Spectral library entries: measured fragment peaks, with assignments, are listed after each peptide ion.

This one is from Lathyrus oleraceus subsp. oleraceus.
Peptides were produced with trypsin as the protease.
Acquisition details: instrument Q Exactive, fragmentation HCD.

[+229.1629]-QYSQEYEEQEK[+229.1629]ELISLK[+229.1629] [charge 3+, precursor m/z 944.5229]
110.071	2	?
136.076	4	imm. Y
173.149	3	?
175.119	2	?
183.113	1	?
186.153	4	?
203.158	1	?
228.134	2	?
230.170	37	tag ion
247.196	2	?
330.233	8	a1
343.254	2	?
358.228	14	b1
360.153	3	?
376.275	12	y1
383.245	2	?
423.670	1	?
450.325	8	?
478.319	3	?
489.360	2	y2
493.297	4	a2
496.330	5	?
509.046	1	?
521.292	5	b2
561.306	1	?
576.391	8	y3
579.368	25	?
602.279	3	?
607.362	42	?
608.322	3	b3
625.373	18	?
689.475	4	y4
708.386	2	a4
736.378	3	b4
742.429	16	?
769.375	4	?
770.430	7	?
772.384	10	?
787.393	2	?
788.436	100	?
789.411	4	?
802.559	3	y5
837.427	2	a5
864.583	2	?
865.424	3	b5
882.369	1	?
898.515	3	?
916.529	2	?
926.515	5	?
938.849	2	?
951.975	2	?
1001.492	3	?
1015.491	4	b12²⁺
1028.481	2	b6
1073.034	2	?
1116.585	2	?
1286.576	2	b8
1289.827	2	?
1543.674	2	b10
1753.858	2	?
2144.943	2	?
2149.112	2	?
2647.885	2	?
2826.977	2	?
Estimated confidence: 90%

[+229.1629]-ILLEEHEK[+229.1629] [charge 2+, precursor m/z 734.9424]
110.072	10	imm. H
155.126	1	?
156.123	2	?
157.133	1	?
158.136	2	?
159.133	3	?
173.150	4	?
175.156	2	?
176.160	5	?
186.153	5	?
188.160	6	?
199.180	1	internal LL-CO
221.103	2	?
227.175	2	internal LL
229.167	3	?
230.170	100	tag ion
239.114	2	internal EH-CO
247.196	1	?
249.098	2	internal EH-H2O
267.109	6	internal EH
285.119	2	?
315.259	30	a1
330.234	2	?
342.251	2	?
342.270	4	?
343.254	39	b1
356.218	1	internal LLE
358.228	4	?
376.276	24	y1
378.141	3	internal EEH-H2O
396.151	5	internal EEH
412.348	2	?
428.344	4	a2
441.730	1	y5-H2O²⁺
456.338	30	b2
456.371	2	?
484.252	1	?
485.254	2	?
487.308	3	y2-H2O
488.259	2	?
505.319	17	y2
525.195	1	internal EEHE
541.428	3	a3
542.351	5	?
569.422	13	b3
594.325	2	?
642.378	16	y3
661.981	1	?
670.470	4	a4
698.465	19	b4
753.415	4	y4-H2O
771.421	7	y4
799.512	4	a5
827.508	14	b5
882.450	2	y5-H2O
900.463	8	y5
936.576	3	a6
964.566	5	b6
1013.547	6	y6
1093.612	3	b7
1126.630	6	y7
1310.757	3	?
1311.753	7	?
1313.760	5	?
Estimated confidence: 99%

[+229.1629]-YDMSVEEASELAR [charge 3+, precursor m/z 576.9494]
112.087	4	imm. R-NH3
114.066	5	?
115.087	3	?
116.071	4	?
141.066	5	internal AS-H2O
158.092	13	y1-NH3
159.077	3	internal AS
159.113	6	?
173.092	3	?
175.119	44	y1
183.076	4	?
185.128	4	internal LA
189.087	6	internal SE-CO
195.076	4	?
199.071	7	internal SE-H2O
201.123	5	internal VE-CO
213.087	3	?
215.139	3	internal EL-CO
217.082	19	internal SE
229.118	6	internal VE
229.129	16	y2-NH3
230.170	26	tag ion
231.098	6	internal EE-CO
241.082	13	internal EE-H2O
243.134	3	internal EL
246.156	15	y2
259.092	10	internal EE
270.108	12	internal EAS-H2O
288.119	8	internal EAS
330.165	7	internal SEL
342.214	9	y3-NH3
354.664	6	?
359.240	27	y3
365.238	9	a1
376.275	4	?
381.140	7	?
393.233	16	b1
399.151	7	?
401.203	4	internal ASEL
417.161	3	internal EEAS
436.275	4	?
470.273	5	y4-H2O
488.283	12	y4
507.258	3	?
508.260	100	b2
557.302	4	y5-H2O
575.315	33	y5
611.307	8	a3
628.342	3	y6-H2O
639.300	39	b3
646.352	30	y6
696.321	3	?
698.338	25	a4
708.322	47	b4-H2O
726.333	72	b4
757.384	8	y7-H2O
775.394	17	y7
779.396	3	?
797.406	11	a5
807.389	5	b5-H2O
825.401	15	b5
886.425	7	y8-H2O
904.437	11	y8
954.445	9	b6
Estimated confidence: 99%

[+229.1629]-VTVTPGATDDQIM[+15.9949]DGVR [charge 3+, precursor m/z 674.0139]
133.061	4	?
155.081	39	internal PG
158.092	8	y1-NH3
159.100	7	?
175.119	34	y1
176.159	4	?
188.159	4	?
189.087	4	internal TD-CO
198.124	5	?
217.082	10	internal TD
226.118	22	internal PGA
230.170	63	tag ion
244.093	6	internal DQ
257.161	5	y2-NH3
274.187	5	y2
296.172	6	?
301.243	23	a1
309.155	12	?
314.182	5	y3-NH3
315.259	5	?
327.166	6	internal TPGA
329.238	41	b1
331.208	100	y3
332.109	6	internal TDD
341.228	4	?
343.255	4	?
359.119	5	internal DDQ
376.275	9	?
386.259	11	?
400.230	10	?
402.290	5	a2
412.275	9	b2-H2O
424.183	6	?
428.226	8	y4-H2O
429.207	9	y4-NH3
430.286	71	b2
442.193	5	internal PGATD
446.235	36	y4
472.297	5	?
485.330	7	?
501.359	20	a3
505.318	4	?
511.344	14	b3-H2O
512.245	5	?
529.273	29	y5-CH4SO
529.354	69	b3
586.375	16	?
593.271	14	y5
601.341	4	?
602.406	10	a4
612.391	21	b4-H2O
630.402	79	b4
642.357	13	y6-CH4SO
706.354	5	y6
730.383	8	?
753.390	9	?
770.416	12	y7-CH4SO
784.477	21	b6
827.517	5	a7
855.513	5	b7
885.442	10	y8-CH4SO
1000.471	7	y9-CH4SO
1192.661	5	?
1193.663	6	?
Estimated confidence: 99%

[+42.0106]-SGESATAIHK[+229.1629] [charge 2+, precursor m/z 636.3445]
110.072	37	imm. H
112.040	9	?
120.081	6	?
141.066	7	?
155.082	3	internal AT-H2O
156.077	6	?
159.076	13	a2
169.061	26	b2-H2O
170.045	7	?
173.092	9	internal AT
173.150	5	?
186.153	3	?
187.071	65	b2
199.071	9	internal ES-H2O
217.082	5	internal ES
226.118	6	?
230.170	75	tag ion
238.082	6	?
242.113	13	internal SAT-H2O
251.150	4	internal IH
256.093	34	internal GES-H2O
257.171	44	?
260.123	6	internal SAT
270.108	6	?
274.103	12	internal GES
277.666	20	?
288.119	10	a3
291.663	9	?
298.103	10	b3-H2O
313.150	9	?
313.713	5	?
316.114	37	b3
358.225	5	?
359.215	5	?
367.125	15	?
375.151	4	a4
376.275	94	y1
385.135	29	b4-H2O
386.260	4	?
403.146	17	b4
410.168	5	?
428.177	4	?
438.163	4	?
445.261	7	?
456.173	14	b5-H2O
458.231	4	?
474.184	4	b5
480.227	4	?
487.309	4	?
495.325	5	y2-H2O
504.335	6	?
513.335	100	y2
539.211	6	?
557.220	14	b6-H2O
575.231	4	b6
582.320	7	?
626.418	25	y3
628.256	5	b7-H2O
633.378	4	?
697.455	16	y4
730.428	4	?
798.503	13	y5
869.541	4	y6
956.572	6	y7
Estimated confidence: 99%